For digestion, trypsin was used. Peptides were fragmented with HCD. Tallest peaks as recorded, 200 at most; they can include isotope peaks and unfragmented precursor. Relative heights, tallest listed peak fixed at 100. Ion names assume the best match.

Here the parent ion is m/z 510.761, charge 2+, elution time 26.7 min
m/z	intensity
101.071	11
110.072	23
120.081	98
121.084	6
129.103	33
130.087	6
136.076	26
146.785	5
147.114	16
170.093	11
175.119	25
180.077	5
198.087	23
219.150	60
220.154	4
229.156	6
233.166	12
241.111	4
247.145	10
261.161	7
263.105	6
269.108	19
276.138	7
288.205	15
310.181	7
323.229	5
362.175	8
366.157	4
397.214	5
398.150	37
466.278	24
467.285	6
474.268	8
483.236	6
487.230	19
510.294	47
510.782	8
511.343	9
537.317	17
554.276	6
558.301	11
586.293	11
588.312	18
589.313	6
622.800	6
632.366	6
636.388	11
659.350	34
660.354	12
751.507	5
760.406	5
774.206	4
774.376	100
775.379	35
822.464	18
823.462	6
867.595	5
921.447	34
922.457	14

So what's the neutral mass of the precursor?
(m/z − 1.00728) × 2 = 1019.507 Da.

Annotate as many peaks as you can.
y1 175.119
y2 288.205
y4 474.268
y5 588.312
y6 659.350
y7 774.376
y8 921.447
b2 247.145
b3 362.175
a2 219.150
int. FD 263.105
imm(F) 120.081
imm(F) 13C 121.084
a2 13C 220.154
y5 13C 589.313
y6 13C 660.354
y7 13C 775.379
y8 13C 922.457

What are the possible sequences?
1. VFDANGELR, probability 0.99